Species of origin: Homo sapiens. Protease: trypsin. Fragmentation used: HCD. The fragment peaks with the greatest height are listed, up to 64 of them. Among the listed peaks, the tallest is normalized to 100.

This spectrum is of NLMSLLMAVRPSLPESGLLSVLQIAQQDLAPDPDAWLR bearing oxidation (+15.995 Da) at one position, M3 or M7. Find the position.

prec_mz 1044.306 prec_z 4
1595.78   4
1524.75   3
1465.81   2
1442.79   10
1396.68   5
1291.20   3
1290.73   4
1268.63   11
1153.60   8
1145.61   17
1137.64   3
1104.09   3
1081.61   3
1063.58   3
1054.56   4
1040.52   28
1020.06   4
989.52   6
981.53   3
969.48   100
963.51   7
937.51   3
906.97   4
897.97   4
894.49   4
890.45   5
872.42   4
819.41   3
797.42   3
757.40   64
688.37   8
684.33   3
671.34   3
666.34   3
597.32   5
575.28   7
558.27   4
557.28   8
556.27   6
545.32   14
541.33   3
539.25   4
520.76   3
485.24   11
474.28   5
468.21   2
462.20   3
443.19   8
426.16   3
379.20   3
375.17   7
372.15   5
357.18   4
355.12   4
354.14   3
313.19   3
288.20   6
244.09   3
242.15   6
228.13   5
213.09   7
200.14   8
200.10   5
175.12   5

site: M3 | peptide: NLM(+15.99)SLLMAVRPSLPESGLLSVLQIAQQDLAPDPDAWLR. The signal assigned to b3+ at 375.17, b5+ at 575.28 and b6+ at 688.37 is compatible with M3 and not with M7.

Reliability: 99%
Annotated peaks: 175.12: y1+; 200.10: int(AQ); 200.14: a2+; 213.09: int(PD); 228.13: b2+; 242.15: int(LQ); 244.09: int(QD); 288.20: y2+; 313.19: int(QIA); 357.18: int(QDL); 372.15: int(QQD); 375.17: b3+; 379.20: y6++; 443.19: int(AQQD); 462.20: b4+; 474.28: y3+; 485.24: y8++; 520.76: y9++; 545.32: y4+; 557.28: b5-H2O+; 575.28: b5+; 597.32: int(PESGLL); 671.34: b6-NH3+; 688.37: b6+; 757.40: y6+; 819.41: b7+; 872.42: y7+; 890.45: b8+; 897.97: b17-H2O++; 906.97: b17++; 963.51: b18++; 969.48: y8+; 989.52: b9+; 1020.06: b19++; 1040.52: y9+; 1054.56: b20-H2O++; 1063.58: b20++; 1081.61: b10-CH4SO+; 1104.09: b21-H2O++; 1145.61: b10+; 1153.60: y10+; 1268.63: y11+; 1396.68: y12+; 1442.79: b13+; 1524.75: y13+; 1595.78: y14+